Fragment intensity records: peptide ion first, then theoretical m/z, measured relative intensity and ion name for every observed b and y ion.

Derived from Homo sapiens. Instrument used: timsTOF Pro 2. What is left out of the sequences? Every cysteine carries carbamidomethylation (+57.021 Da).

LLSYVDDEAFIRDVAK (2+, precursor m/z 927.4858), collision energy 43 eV
314.207  999 b3
432.245  722 y4
477.271  642 b4
576.339  642 b5
588.346  343 y5
806.393  262 b7
848.499  241 y7
919.536  445 y8
1048.579  613 y9
1163.605  685 y10
1278.632  489 y11
1537.753  591 b13

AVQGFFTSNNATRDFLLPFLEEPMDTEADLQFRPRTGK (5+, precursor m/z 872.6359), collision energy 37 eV
503.261  519 b5
551.828  414 y9(2+)
609.341  414 y10(2+)
644.860  355 y11(2+)
650.330  489 b6
751.377  385 b7
755.358  242 b14(2+)
759.905  372 y13(2+)
828.892  430 b15(2+)
838.409  255 b8
882.939  556 y15(2+)
885.434  326 b16(2+)
931.465  999 y16(2+)
941.976  472 b17(2+)
995.986  439 y17(2+)
1060.507  397 y18(2+)
1066.495  247 b10
1117.050  660 y19(2+)
1185.100  293 b21(2+)
1190.584  259 y20(2+)
1239.110  418 y21(2+)

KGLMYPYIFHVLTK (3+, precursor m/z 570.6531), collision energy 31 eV
248.160  999 y2
345.686  790 b6(2+)
429.266  901 y7(2+)
430.248  444 b4
460.313  450 y4
559.324  947 y9(2+)
593.312  450 b5
597.372  405 y5
625.823  633 b10(2+)
675.357  960 b11(2+)
690.364  529 b6
731.899  640 b12(2+)
744.440  705 y6
762.918  431 y12(2+)
782.423  986 b13(2+)
853.428  392 b7
857.524  627 y7
966.512  196 b8
1020.588  163 y8
1113.580  189 b9
1117.641  340 y9

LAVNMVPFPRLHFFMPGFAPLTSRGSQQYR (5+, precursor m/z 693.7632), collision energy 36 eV
284.197  388 b3
338.182  497 y2
529.280  253 b5
541.771  560 y9(2+)
563.315  329 b10(2+)
598.313  451 y10(2+)
628.349  333 b6
646.839  999 y11(2+)
682.357  299 y12(2+)
688.387  405 b12(2+)
755.892  430 y13(2+)
761.921  405 b13(2+)
784.402  523 y14(2+)
832.929  780 y15(2+)
835.455  400 b14(2+)
898.449  793 y16(2+)
949.502  190 b16(2+)

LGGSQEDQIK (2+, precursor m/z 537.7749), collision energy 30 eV
228.134  128 b3
260.197  135 y2
315.166  125 b4
388.255  192 y3
443.225  140 b5
503.282  282 y4
632.325  257 y5
687.294  105 b7
760.384  255 y6
815.353  222 b8
847.416  257 y7
904.437  434 y8
928.437  183 b9
961.458  999 y9

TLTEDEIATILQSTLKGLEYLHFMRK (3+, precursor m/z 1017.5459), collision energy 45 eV
316.187  919 b3
560.256  553 b5
647.342  806 y10(2+)
689.299  646 b6
711.390  719 y11(2+)
718.382  633 y5
802.383  380 b7
974.468  440 b9
982.543  373 y16(2+)
994.529  559 y7
1039.085  919 y17(2+)
1089.609  999 y18(2+)
1125.127  473 y19(2+)
1181.669  293 y20(2+)
1200.636  753 b11
1235.657  373 b22(2+)
1236.656  473 y9
1246.191  466 y21(2+)
1293.677  400 y10
1303.704  539 y22(2+)
1368.225  366 y23(2+)
1418.749  380 y24(2+)

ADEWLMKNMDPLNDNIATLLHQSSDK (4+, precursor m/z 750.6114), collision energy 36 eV
316.114  650 b3
349.172  869 y3
615.277  486 b5
666.292  848 b11(2+)
701.321  465 y6
746.318  465 b6
778.389  547 y14(2+)
814.405  561 y7
834.931  869 y15(2+)
883.458  999 y16(2+)
1028.537  301 y9
1234.523  240 b10

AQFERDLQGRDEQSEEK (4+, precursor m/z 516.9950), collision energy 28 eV
276.155  999 y2
375.169  423 y6(2+)
476.214  656 b4
492.230  350 y4
539.244  999 y9(2+)
603.273  773 y10(2+)
632.315  408 b5
717.329  554 y12(2+)
723.342  314 b12(2+)
747.342  379 b6
749.331  868 y6
787.371  656 b13(2+)
795.379  525 y13(2+)
859.901  875 y14(2+)
864.358  401 y7
933.435  518 y15(2+)